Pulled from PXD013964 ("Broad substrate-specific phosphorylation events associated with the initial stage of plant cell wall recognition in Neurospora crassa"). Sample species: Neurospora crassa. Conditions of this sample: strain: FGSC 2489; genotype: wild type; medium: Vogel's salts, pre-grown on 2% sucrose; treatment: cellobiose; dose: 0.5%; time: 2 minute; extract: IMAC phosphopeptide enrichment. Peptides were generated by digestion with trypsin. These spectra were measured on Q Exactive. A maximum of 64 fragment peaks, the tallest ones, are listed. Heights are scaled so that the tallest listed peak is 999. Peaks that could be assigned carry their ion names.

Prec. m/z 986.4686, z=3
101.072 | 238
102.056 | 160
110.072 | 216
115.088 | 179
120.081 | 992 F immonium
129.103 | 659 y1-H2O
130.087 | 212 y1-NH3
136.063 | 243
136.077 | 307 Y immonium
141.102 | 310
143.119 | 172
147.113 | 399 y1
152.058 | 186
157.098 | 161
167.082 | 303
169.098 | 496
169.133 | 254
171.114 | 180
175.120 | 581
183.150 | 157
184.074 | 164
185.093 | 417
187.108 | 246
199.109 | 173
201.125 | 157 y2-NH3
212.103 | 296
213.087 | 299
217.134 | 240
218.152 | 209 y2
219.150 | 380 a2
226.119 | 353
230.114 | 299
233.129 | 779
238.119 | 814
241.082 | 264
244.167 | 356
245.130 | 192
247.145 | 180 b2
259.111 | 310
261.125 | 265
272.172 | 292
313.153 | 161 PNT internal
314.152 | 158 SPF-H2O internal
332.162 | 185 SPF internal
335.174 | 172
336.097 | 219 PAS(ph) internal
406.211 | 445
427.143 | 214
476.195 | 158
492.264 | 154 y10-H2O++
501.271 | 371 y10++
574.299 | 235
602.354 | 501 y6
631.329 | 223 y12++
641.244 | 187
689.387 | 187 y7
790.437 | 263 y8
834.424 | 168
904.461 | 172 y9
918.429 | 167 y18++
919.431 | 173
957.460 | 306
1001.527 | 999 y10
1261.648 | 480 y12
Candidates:
1) FVSPFSTTGTPAPAS(ph)PAPYPNTSPSSLAK	very weak, 35%
2) FVS(ph)PFSTTGTPAPASPAPYPNTSPSSLAK	very weak, 25%
3) FVSPFSTTGT(ph)PAPASPAPYPNTSPSSLAK	very weak, 15%
4) FVSPFS(ph)TTGTPAPASPAPYPNTSPSSLAK	very weak, 5%
Protein: histidine kinase (NCU01823, Q7RWB9) | Location: 54-82 | Taxon: Neurospora crassa | Precursor neutral mass: 2956.384 Da